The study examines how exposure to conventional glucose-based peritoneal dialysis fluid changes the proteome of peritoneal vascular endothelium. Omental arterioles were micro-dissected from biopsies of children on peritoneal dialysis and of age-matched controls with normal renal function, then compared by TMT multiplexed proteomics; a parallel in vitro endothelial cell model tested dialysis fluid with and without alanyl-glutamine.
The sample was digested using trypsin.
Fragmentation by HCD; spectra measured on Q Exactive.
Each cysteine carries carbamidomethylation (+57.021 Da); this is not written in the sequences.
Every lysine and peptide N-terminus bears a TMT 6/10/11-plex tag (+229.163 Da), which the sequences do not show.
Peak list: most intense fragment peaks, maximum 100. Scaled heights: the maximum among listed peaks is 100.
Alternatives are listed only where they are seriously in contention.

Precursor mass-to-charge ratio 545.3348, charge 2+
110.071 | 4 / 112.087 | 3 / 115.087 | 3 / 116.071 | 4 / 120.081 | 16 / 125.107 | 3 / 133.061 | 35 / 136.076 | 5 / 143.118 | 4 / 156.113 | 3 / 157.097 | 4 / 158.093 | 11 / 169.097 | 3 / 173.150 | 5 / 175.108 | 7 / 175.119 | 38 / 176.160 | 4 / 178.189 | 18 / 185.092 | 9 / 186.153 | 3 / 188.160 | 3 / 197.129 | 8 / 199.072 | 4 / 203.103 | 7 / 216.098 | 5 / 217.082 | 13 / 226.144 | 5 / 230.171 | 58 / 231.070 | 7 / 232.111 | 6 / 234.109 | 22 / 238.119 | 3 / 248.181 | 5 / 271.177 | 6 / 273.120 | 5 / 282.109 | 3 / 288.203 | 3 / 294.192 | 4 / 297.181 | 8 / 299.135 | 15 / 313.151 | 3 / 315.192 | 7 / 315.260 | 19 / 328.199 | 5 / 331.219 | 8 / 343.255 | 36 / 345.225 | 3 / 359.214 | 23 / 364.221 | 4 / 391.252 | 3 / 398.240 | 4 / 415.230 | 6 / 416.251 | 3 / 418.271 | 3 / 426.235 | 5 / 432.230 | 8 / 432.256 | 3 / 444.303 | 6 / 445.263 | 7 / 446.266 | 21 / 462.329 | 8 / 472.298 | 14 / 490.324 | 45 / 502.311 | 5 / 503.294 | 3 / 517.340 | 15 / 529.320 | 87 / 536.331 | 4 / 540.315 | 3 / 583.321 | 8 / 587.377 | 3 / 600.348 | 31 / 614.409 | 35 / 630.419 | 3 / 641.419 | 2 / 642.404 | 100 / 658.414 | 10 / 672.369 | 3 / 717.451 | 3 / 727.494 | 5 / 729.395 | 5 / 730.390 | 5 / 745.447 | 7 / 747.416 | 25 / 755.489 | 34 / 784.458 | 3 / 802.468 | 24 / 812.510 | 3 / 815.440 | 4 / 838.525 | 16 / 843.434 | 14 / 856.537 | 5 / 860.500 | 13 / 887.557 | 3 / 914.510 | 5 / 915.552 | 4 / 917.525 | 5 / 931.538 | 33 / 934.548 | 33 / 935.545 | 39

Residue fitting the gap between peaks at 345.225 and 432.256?
Observed difference: 87.031. Matching residue: serine (S). Residue mass: 87.032.

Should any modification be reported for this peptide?
No, nothing to report.

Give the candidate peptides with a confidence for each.
* LFPASGLR (confidence 99%)

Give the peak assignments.
immonium R-17 at 112.087, immonium F at 120.081, y1-17 at 158.093, y1 at 175.119, internal ASG at 216.098, tag ion at 230.171, y2-17 at 271.177, y2 at 288.203, internal PASG at 313.151, a1 at 315.260, y3-17 at 328.199, b1 at 343.255, y3 at 345.225, y4-17 at 415.230, internal PASGL at 426.235, y4 at 432.256, a2 at 462.329, b2 at 490.324, y5 at 503.294, precursor-18^2 at 536.331, y6-17 at 583.321, b3 at 587.377, y6 at 600.348, a4 at 630.419, b4 at 658.414, a5 at 717.451, y7-17 at 730.390, b5 at 745.447, y7 at 747.416, b6-18 at 784.458, b6 at 802.468, a7 at 887.557, b7 at 915.552

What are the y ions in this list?
y1, y2, y3, y4, y5, y6 and y7.